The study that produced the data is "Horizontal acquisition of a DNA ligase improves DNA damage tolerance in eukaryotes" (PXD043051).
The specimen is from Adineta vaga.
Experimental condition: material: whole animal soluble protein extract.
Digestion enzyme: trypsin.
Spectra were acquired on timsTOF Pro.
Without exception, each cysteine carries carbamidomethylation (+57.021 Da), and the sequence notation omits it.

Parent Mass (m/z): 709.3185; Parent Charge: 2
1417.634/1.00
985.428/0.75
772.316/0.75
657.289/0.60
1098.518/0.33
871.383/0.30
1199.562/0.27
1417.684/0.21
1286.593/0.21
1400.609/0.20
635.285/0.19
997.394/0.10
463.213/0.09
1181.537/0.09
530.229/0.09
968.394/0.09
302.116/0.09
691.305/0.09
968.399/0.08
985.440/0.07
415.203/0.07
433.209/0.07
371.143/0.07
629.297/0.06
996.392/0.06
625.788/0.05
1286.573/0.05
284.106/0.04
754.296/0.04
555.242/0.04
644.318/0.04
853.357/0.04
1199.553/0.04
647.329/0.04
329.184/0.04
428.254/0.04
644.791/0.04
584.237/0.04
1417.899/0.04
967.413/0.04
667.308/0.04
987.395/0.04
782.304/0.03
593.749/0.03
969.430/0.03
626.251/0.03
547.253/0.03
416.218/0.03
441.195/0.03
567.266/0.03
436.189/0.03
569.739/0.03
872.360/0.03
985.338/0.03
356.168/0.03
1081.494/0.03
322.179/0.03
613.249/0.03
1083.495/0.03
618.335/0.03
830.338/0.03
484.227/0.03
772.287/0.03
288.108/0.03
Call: MSTINVDGHQCR (0.99)
Formula: C55H92N20O20S2 | Theoretical neutral mass: 1416.6238 Da | Precursor mass error: -1.0 ppm | Matched intensity: 74% | Bond coverage: 9 of 11 | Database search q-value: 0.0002 | Measured neutral mass: 1416.622 Da
Interpreted peaks: b3-H2O at 302.116; internal TIN at 329.184; b4-H2O at 415.203; internal TINV at 428.254; b4 at 433.209; y7(2+) at 436.189; y3 at 463.213; b5-NH3 at 530.229; b5 at 547.253; b11-H2O(2+) at 613.249; b6-NH3 at 629.297; y11-NH3(2+) at 635.285; y5 at 657.289; y6-H2O at 754.296; y6 at 772.316; y7 at 871.383; y8-H2O at 967.413; y8-NH3 at 968.399; y8 at 985.428; y9-NH3 at 1081.494; b10 at 1083.495; y9 at 1098.518; y10-H2O at 1181.537; y10 at 1199.562; y11 at 1286.593; precursor at 1417.634